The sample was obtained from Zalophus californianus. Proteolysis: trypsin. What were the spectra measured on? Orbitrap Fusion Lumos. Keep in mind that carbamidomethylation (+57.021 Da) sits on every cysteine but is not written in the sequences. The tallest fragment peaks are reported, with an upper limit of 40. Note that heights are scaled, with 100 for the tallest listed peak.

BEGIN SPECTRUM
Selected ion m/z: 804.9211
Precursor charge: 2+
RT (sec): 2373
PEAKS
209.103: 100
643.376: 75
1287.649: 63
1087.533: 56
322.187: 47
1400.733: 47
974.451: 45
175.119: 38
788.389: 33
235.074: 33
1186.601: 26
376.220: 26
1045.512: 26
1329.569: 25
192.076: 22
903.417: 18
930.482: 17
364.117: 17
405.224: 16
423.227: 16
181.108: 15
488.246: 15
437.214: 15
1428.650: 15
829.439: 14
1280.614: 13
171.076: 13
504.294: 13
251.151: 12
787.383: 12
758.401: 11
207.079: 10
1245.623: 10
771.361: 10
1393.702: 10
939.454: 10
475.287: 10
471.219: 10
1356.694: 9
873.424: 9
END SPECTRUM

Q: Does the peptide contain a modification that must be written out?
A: The answer is yes: deamidation on N14.

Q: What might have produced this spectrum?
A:
  AHLTVLADQATPTN[Deamidated]R (98%)

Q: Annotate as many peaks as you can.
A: 175.119 = y1 | 181.108 = a2 | 209.103 = b2 | 251.151 = internal HL | 322.187 = b3 | 405.224 = b4-H2O | 471.219 = y4-NH3 | 488.246 = y4 | 504.294 = b5-H2O | 771.361 = y7-NH3 | 788.389 = y7 | 903.417 = y8 | 974.451 = y9 | 1087.533 = y10 | 1186.601 = y11 | 1287.649 = y12 | 1400.733 = y13

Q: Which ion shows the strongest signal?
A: m/z 209.103 is b2: the first 2 residues (AH), charge 1+.